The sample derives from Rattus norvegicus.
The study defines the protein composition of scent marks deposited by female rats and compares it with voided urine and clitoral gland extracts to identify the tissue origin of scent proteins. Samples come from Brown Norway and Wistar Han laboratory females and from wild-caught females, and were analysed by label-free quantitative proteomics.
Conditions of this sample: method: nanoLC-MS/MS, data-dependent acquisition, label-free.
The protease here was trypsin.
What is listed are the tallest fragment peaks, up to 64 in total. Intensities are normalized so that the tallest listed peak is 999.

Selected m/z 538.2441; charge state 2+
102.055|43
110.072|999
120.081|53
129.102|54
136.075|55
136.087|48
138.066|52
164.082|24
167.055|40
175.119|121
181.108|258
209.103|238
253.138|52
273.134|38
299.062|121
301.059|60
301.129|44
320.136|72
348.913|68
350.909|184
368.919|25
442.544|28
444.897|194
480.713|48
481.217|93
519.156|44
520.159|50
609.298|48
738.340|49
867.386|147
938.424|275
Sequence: HAEEASFER, probability 0.99
Formula: C45H66N14O17 | Precursor error: +0.6 ppm | Cleavages seen: 5 of 8 | Neutral mass: 1074.474 Da | Order not fixed by the main ion series: A5-E8
Peak annotations:
- imm. H, 110.07
- y8, 938.42
- a2, 181.11
- b2, 209.10
- y7, 867.39
- y1, 175.12
- b3-H2O, 320.14
- imm. F, 120.08
- y6, 738.34
- y5, 609.30
- imm. E, 102.06